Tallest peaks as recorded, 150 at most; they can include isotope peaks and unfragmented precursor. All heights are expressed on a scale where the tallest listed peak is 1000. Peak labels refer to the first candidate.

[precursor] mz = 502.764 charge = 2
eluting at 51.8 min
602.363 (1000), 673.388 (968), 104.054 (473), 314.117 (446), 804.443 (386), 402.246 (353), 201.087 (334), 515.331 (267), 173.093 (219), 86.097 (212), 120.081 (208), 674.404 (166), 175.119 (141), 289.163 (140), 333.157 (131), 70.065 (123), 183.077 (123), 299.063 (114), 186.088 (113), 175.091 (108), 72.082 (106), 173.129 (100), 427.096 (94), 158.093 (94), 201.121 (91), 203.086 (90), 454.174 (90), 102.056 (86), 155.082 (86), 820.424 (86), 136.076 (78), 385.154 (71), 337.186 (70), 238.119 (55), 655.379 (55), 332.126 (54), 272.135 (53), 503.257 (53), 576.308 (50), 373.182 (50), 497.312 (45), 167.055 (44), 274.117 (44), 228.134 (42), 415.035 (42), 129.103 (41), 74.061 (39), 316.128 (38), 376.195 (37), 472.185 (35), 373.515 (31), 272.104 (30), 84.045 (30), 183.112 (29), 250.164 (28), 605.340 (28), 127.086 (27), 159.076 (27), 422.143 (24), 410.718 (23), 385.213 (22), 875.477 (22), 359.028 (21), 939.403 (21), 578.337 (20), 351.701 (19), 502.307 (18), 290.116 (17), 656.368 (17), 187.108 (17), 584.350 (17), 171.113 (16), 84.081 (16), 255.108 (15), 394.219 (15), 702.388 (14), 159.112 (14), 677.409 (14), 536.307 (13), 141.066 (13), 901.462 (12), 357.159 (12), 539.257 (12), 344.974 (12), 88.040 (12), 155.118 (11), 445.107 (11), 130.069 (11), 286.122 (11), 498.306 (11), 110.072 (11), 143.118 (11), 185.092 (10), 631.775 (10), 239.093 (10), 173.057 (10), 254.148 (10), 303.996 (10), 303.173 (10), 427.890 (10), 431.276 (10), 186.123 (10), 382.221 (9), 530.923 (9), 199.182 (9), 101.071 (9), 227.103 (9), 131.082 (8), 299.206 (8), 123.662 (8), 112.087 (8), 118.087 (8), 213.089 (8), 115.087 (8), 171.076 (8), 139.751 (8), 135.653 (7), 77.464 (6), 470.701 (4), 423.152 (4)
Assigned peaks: 175.119 y(1), 289.163 y(2), 402.246 y(3), 515.331 y(4), 602.363 y(5), 804.443 y(7), 875.477 y(8), 201.087 b(2), 332.126 b(3), 158.093 y(1)-NH3, 272.135 y(2)-NH3, 498.306 y(4)-NH3, 584.350 y(5)-H2O, 656.368 y(6)-NH3, 183.077 b(2)-H2O, 314.117 b(3)-H2O, 385.154 b(4)-H2O, 472.185 b(5)-H2O, 102.056 a(1), 173.093 a(2), 131.082 internal AS-CO, 141.066 internal AS-H2O, 159.076 internal AS, 175.091 internal AM-CO, 203.086 internal AM, 228.134 internal IN, 290.116 internal MAS, 84.045 Imm-E-H2O, 86.097 Imm-L/I, 104.054 Imm-M, 112.087 Imm-R-NH3
Leading candidate: EAMASIINR - 0.99
Formula: C41H73N13O14S
Share of listed intensity explained: 55%
Cleavages seen: 8 of 8
Protein's organism: Homo sapiens

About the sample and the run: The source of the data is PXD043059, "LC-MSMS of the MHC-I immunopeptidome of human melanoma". The biological material was derived from Homo sapiens. Digestion enzyme: none used. The experiment used orbitrap as its mass spectrometer.